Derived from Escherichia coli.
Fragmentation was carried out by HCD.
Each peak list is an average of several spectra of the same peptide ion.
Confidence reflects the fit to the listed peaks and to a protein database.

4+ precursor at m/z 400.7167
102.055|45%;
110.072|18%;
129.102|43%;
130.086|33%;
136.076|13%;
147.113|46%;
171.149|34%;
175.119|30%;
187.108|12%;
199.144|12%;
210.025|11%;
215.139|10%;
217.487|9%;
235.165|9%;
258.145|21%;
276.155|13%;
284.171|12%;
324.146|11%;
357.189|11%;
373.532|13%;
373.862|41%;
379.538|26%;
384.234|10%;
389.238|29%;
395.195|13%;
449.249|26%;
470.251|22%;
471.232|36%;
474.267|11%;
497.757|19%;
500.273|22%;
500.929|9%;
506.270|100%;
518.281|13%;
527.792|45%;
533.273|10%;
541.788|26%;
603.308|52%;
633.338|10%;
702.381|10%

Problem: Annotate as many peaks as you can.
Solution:
Imm-E	102.055
y1-H2O	129.102
y1-NH3	130.086
y1	147.113
y2-H2O	258.145
y2	276.155
b3	384.234
y3	389.238
b7 2+	449.249
b8-NH3 2+	497.757
y4-H2O	500.273
y12 3+	500.929
b8 2+	506.270
y4	518.281
b9-NH3 2+	533.273
b9 2+	541.788

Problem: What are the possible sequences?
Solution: {"VRQLERDNAELEK": "99%"}

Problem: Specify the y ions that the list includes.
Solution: y1, y2, y3, y4 and y12.

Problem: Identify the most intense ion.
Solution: m/z 506.270 is assigned as b8 2+, that is, the first 8 residues (VRQLERDN), charge 2+.

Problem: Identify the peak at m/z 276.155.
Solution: The ion observed at m/z 276.155 is y2. It represents the last 2 residues (EK), charge 1+.

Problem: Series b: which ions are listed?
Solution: b3, b7, b8 and b9.